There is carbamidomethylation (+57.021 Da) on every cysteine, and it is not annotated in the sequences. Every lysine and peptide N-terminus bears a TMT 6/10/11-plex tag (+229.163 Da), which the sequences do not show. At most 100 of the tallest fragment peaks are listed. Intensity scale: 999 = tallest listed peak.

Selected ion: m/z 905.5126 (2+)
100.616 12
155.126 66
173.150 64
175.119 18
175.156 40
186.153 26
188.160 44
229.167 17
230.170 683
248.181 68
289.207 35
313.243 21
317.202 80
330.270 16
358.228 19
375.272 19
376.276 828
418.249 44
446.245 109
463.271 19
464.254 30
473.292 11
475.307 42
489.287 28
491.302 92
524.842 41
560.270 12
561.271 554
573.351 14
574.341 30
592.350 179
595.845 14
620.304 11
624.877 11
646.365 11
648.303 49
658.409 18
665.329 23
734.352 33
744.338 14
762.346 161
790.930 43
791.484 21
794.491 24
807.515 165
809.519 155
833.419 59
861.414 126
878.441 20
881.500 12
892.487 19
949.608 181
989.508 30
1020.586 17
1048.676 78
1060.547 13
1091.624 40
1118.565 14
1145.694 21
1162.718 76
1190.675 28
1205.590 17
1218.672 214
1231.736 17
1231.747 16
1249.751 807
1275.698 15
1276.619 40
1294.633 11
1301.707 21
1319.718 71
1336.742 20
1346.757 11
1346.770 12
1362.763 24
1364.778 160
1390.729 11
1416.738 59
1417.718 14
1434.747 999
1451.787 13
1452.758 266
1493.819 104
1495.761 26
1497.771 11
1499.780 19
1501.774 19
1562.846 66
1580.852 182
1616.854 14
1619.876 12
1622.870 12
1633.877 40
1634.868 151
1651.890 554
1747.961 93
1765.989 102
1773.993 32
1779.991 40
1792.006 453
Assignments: intact tag 230.170; a1 289.207; b1 317.202; y1 376.276; a2 418.249; b2 446.245; y2-H2O 473.292; y2 491.302; y5 2+ 524.842; b3 561.271; y6-NH3 2+ 573.351; y3-H2O 574.341; y3 592.350; a4 620.304; b4 648.303; internal-SNVK 658.409; a5 734.352; b5-H2O 744.338; b5 762.346; a6 833.419; b6 861.414; y4 949.608; y5 1048.676; y6-NH3 1145.694; y6 1162.718; a7 1190.675; b7 1218.672; y7-H2O 1231.736; y7 1249.751; b8-H2O 1301.707; b8 1319.718; y8-H2O 1346.770; y8 1364.778; b9-H2O 1416.738; b9-NH3 1417.718; b9 1434.747; y9 1493.819
Leading candidate: SEDSNVKTDK
Probability: 99%
Modified residues: only the fixed ones | Chemical formula: C68[13C]12H135N16[15N]3O27 | Theoretical neutral mass: 1809.0088 Da | Precursor mass error: +1.0 ppm | Intensity explained: 64% | Bond coverage: 9 of 9 | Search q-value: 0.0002 | Order not fixed by the main ion series: none

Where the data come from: Taxon: Staphylococcus aureus. Sample details: tmt mix: ticagrelor doses and temperatures (2D thermal proteome profiling). Proteolysis: trypsin. Instrument of acquisition: Q Exactive.